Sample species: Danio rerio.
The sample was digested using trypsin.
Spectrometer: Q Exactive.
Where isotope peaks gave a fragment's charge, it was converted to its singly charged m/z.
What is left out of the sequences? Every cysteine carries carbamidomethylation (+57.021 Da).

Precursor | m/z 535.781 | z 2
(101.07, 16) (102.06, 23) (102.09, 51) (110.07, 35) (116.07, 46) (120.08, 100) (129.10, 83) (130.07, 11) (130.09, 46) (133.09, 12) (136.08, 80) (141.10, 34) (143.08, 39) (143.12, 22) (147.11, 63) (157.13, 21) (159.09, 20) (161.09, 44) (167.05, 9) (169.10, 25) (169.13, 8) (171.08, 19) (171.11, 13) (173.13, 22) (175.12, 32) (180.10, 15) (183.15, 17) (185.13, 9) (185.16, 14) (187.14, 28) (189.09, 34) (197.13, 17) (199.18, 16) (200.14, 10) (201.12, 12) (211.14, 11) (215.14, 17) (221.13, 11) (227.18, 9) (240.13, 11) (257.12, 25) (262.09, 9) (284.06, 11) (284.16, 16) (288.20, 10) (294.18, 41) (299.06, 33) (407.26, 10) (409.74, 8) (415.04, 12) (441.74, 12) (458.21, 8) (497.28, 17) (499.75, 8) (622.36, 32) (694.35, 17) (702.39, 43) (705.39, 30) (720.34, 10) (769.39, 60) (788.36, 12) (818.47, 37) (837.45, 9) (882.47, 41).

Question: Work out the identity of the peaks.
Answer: 147.11 [y1], 294.18 [y2], 407.26 [y3], 622.36 [y5], 769.39 [y6], 882.47 [y7], 441.74 [y7^2+], 189.09 [b2], 129.10 [y1-18], 130.09 [y1-17], 705.39 [y6-64], 818.47 [y7-64], 409.74 [y7-64^2+], 171.08 [b2-18], 284.16 [b3-18], 161.09 [a2], 120.08 [immonium F]

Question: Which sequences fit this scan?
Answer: STLM[+15.9949]NTLFK - firm

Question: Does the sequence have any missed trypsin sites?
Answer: Count: 0.